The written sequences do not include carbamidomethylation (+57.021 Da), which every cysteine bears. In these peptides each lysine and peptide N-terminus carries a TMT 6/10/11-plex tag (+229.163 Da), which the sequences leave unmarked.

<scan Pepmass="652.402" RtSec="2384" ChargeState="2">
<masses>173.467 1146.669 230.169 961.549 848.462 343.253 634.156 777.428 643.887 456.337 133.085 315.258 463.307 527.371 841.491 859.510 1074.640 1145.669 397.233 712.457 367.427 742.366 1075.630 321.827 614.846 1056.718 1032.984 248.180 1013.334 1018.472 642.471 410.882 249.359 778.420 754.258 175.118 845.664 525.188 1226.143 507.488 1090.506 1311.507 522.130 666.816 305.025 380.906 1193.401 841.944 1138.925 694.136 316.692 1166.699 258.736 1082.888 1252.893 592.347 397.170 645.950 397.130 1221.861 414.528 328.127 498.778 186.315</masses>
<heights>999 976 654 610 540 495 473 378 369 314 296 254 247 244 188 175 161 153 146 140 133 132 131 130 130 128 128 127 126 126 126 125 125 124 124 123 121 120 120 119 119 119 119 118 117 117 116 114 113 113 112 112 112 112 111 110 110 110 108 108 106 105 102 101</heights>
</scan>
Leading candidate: IIANAESK, 95%
PTMs: only the fixed ones
Chemical formula: C52[13C]8H104N12[15N]2O17
Calculated monoisotopic mass: 1302.7913 Da
Share of listed intensity explained: 35%
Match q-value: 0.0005
From protein: Glucanase (CTHT_0031000, G0S477)
Position in protein: 332-339
Taxon: Chaetomium thermophilum
Measured neutral mass: 1302.789 Da
Ion assignments: 230.169 cleaved tag, 315.258 a1, 343.253 b1, 456.337 b2, 463.307 y2, 527.371 b3, 592.347 y3, 643.887 precursor-NH3 2+, 712.457 b5, 777.428 y5, 841.491 b6, 848.462 y6, 961.549 y7

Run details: Derived from Thermochaetoides thermophila. Recorded for this sample: strain: CGMCC 3.17990; material: mycelium; medium: CCM medium; time: 3 days growth; temperature: 30, 50 and 55 °C mixed in one TMT set; fraction: 7. Proteins were cut into peptides with trypsin. How were the spectra acquired? On Q Exactive Plus, using HCD.